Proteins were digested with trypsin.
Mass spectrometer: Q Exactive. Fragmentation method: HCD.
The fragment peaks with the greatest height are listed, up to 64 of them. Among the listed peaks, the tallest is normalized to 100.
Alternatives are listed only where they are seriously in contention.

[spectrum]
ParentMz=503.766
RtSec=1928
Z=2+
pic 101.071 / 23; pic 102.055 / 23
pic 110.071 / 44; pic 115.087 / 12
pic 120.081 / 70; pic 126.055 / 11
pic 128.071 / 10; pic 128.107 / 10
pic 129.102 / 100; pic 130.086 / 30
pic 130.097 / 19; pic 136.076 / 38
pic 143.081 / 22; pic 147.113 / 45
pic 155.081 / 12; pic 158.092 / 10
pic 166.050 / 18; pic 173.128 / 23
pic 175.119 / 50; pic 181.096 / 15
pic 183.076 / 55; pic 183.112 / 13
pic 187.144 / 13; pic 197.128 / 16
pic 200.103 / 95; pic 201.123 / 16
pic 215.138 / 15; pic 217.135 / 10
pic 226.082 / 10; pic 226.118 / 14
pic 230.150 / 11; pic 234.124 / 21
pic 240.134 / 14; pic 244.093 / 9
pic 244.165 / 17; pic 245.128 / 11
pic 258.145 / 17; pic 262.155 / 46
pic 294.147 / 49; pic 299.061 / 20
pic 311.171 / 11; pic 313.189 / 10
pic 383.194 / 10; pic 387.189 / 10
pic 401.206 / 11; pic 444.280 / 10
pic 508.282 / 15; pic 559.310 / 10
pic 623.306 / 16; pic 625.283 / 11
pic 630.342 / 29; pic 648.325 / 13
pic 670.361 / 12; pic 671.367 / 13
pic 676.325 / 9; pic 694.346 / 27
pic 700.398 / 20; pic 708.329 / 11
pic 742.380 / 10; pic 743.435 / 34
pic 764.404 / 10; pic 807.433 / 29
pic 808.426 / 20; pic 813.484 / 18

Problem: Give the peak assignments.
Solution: y(1) = 147.113 | y(2) = 294.147 | y(4) = 508.282 | y(5) = 623.306 | y(6) = 694.346 | y(7) = 807.433 | b(2) = 200.103 | b(3) = 313.189 | y(1)-H2O = 129.102 | y(1)-NH3 = 130.086 | y(2)-CH4SO = 230.150 | y(4)-CH4SO = 444.280 | y(5)-CH4SO = 559.310 | y(6)-CH4SO = 630.342 | y(6)-H2O = 676.325 | y(7)-CH4SO = 743.435 | b(2)-NH3 = 183.076 | int. LADT = 401.206 | imm Q = 101.071

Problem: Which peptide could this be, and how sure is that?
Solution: AQLADTIM(ox)K
Chance of being right: 0.99

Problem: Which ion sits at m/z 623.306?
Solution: Identity of m/z 623.306: y(5) - the last 5 residues (DTIMK), charge 1+.

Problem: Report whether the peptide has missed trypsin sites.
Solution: None present.

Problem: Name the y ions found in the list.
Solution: y1, y2, y4, y5, y6 and y7.

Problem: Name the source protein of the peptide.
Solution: Histone deacetylase complex subunit SAP30 homolog (Sap30, Q9VXB3), residues 127 to 135.